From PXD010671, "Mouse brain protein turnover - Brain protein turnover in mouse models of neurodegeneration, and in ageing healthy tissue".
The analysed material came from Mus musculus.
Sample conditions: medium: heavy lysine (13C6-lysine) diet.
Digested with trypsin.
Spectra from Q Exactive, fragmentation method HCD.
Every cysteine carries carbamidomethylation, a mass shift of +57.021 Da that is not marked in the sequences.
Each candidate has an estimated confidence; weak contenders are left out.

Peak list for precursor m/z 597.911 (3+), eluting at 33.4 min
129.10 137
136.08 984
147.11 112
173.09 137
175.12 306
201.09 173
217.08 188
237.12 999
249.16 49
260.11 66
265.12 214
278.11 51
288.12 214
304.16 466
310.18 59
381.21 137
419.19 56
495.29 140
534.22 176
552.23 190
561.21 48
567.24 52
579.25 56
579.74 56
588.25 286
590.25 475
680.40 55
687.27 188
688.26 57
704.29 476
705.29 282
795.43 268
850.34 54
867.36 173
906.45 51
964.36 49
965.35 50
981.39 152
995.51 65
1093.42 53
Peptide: TYTDAMQNYNGNDER
Probability correct: 0.99
Modified residues: none
Elemental formula: C72H106N22O30S
Bond coverage: 9 of 14
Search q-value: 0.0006
Species: Mus musculus
Order not shown by the fragments: T1-Y2, T3-A5, M6-Q7, G11-N12
Annotation: imm Y = 136.08, y(1) = 175.12, TD internal = 217.08, a(2) = 237.12, MQ internal = 260.11, b(2) = 265.12, NY internal = 278.11, TDA internal = 288.12, y(2) = 304.16, y(3) = 419.19, b(5)-H2O = 534.22, b(5) = 552.23, y(5) = 590.25, y(6)-NH3 = 687.27, y(6) = 704.29, y(7)-NH3 = 850.34, y(7) = 867.36, y(8)-NH3 = 964.36, y(8) = 981.39